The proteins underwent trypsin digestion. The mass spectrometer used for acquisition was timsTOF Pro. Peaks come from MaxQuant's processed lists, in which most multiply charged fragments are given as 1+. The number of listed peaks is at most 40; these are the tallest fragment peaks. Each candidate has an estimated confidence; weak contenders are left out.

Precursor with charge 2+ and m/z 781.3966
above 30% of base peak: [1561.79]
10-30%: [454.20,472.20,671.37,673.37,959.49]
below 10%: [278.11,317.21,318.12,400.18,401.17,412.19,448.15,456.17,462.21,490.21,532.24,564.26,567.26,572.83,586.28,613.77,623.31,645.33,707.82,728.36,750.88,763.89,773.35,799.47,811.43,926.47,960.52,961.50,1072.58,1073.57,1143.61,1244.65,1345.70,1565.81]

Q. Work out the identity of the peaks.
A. y3 at 317.21, b3 at 318.12, b4-H2O at 401.17, a5 at 462.21, b5-H2O at 472.20, b5 at 490.21, y6 at 671.37, y12(2+) at 673.37, y7 at 799.47, y8 at 959.49, y9 at 1072.58, y10 at 1143.61, y11 at 1244.65, y12 at 1345.70, p at 1561.79

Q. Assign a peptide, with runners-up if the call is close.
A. SETTAIC[Carbamidomethyl]KPEQVAK
How sure: 99%
Close rivals: none

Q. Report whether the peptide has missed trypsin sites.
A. Zero missed sites.

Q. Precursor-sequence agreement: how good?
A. Referenced to the computed m/z of 781.3982, the error is -2.0 ppm.

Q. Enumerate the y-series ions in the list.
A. y3, y6, y7, y8, y9, y10, y11 and y12.

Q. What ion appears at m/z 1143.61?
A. You are looking at y10 at m/z 1143.61, which corresponds to the last 10 residues (AICKPEQVAK), charge 1+.